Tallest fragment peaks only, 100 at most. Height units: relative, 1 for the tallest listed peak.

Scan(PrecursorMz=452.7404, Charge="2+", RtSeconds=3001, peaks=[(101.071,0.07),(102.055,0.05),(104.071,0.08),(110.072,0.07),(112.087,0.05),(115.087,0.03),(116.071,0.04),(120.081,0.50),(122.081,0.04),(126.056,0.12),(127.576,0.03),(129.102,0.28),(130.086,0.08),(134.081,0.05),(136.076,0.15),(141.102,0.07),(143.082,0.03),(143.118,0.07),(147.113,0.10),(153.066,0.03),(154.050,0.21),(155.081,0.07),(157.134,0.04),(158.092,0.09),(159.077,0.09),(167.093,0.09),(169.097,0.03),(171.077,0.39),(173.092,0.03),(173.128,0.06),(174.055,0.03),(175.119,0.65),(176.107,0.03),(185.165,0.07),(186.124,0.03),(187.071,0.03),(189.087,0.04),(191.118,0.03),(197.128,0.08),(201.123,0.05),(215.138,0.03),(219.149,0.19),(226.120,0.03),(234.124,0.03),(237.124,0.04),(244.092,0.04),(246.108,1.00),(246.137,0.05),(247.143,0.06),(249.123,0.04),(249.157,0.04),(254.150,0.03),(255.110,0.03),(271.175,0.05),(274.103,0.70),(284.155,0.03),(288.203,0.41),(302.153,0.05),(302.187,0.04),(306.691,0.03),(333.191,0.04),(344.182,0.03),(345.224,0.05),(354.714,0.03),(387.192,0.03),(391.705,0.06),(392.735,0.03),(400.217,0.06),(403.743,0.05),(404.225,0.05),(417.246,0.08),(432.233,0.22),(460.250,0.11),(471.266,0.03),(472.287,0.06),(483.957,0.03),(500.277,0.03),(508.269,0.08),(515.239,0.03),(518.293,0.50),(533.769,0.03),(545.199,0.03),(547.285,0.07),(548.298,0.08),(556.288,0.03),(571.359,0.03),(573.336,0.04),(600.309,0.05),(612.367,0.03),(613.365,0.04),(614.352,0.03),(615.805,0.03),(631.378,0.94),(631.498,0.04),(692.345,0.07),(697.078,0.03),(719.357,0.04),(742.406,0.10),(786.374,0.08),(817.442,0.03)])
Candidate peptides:
1) SE[Carbamidomethyl]ITELR - favoured
2) [Carbamidomethyl]-SEITELR - outside chance
Precursor neutral mass: 903.466 Da
Fragment assignments, assuming the first: y1 (175.119), y2 (288.203), y3 (417.246), y4 (518.293), y5 (631.378), y6 (817.442), b2 (274.103), b3 (387.192), y1-NH3 (158.092), y2-NH3 (271.175), y3-NH3 (400.217), y5-H2O (613.365), y5-NH3 (614.352), a2 (246.108), internal IT-H2O (197.128), internal IT (215.138), internal ITE (344.182), Imm-E (102.055), Imm-R-NH3 (112.087)

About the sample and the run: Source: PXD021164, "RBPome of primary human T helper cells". In terms of species, the sample is from Homo sapiens. The peptides result from digestion with trypsin. Acquisition: HCD on Q Exactive HF.